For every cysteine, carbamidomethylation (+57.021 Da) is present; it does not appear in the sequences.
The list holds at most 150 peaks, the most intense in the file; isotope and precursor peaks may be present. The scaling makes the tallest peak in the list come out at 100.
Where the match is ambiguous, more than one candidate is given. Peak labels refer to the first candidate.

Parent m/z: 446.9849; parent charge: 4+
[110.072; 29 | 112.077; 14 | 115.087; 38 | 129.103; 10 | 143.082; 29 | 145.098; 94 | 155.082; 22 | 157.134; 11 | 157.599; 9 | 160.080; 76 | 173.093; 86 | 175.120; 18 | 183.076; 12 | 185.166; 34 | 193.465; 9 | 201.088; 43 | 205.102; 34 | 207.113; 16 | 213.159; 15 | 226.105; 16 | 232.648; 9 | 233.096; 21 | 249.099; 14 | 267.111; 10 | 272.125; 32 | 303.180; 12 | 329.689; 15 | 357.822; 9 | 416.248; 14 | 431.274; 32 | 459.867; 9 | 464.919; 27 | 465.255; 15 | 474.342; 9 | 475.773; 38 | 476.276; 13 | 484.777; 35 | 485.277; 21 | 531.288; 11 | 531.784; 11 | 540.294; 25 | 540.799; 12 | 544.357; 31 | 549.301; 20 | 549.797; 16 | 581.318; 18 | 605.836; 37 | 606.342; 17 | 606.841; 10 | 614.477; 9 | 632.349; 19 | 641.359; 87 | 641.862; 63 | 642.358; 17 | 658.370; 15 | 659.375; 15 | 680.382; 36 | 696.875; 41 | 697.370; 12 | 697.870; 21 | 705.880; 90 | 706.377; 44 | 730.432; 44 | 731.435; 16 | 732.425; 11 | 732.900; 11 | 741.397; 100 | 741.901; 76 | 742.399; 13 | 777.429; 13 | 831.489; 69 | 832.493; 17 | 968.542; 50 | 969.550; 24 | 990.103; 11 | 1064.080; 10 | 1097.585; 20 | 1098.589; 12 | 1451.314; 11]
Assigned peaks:
- y1 +R, 175.120
- y2 +Q, 303.180
- y3 +K, 431.274
- y4 +L, 544.357
- y5 +W, 730.432
- y6 +T, 831.489
- y6(2+), 416.248
- y7 +H, 968.542
- y7(2+), 484.777
- y8 +E, 1097.585
- y8(2+), 549.301
- y9(2+) +L, 605.836
- y10(2+) +A, 641.359
- y11(2+) +E, 705.880
- y12(2+) +A, 741.397
- b2 +MT, 233.096
- y7-H2O(2+), 475.773
- y8-H2O(2+), 540.294
- y10-H2O(2+), 632.349
- y11-H2O(2+), 696.875
- a2, 205.102
- AA-CO internal, 115.087
- AA internal, 143.082
- TA-CO internal, 145.098
- TA-H2O internal, 155.082
- TA internal, 173.093
- AE-H2O internal, 183.076
- AE internal, 201.088
- EH-H2O internal, 249.099
- EH internal, 267.111
- AAE internal, 272.125
- imm H, 110.072
- y7-H2O(2+)+i, 476.276
- y7(2+)+i, 485.277
- y8-H2O(2+)+i, 540.799
- y9(2+)+i, 606.342
- y9(2+)+2i, 606.841
- y10(2+)+i, 641.862
- y10(2+)+2i, 642.358
- y11-H2O(2+)+i, 697.370
- y11(2+)+i, 706.377
- y5+i, 731.435
- y12(2+)+i, 741.901
- y12(2+)+2i, 742.399
- y6+i, 832.493
- y7+i, 969.550
- y8+i, 1098.589
Best hit: MTAAEALEHTWLKQR
Certainty: very high, 99%
Next best: none
Elemental formula: C78H125N23O23S | Calculated mass: 1783.9039 Da | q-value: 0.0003 | Organism: Pogona vitticeps

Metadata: The study's record names Anolis carolinensis and Pogona vitticeps. Recorded for this sample: material: back skin. Enzyme: trypsin. Instrument: Orbitrap Exploris 480 (fragmentation by HCD).